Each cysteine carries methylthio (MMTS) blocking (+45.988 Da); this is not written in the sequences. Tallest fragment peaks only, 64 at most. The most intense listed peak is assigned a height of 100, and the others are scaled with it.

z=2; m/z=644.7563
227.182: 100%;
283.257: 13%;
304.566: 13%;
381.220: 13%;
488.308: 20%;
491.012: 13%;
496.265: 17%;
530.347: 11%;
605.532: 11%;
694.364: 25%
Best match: NSECDPTPSHR
Match confidence: 60%
Fragment annotation:
y4 496.265
y6 694.364

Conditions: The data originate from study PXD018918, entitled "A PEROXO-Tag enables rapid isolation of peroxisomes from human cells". The sample derives from Homo sapiens. Peptides were generated by digestion with trypsin. The mass spectrometer was Q Exactive HF-X.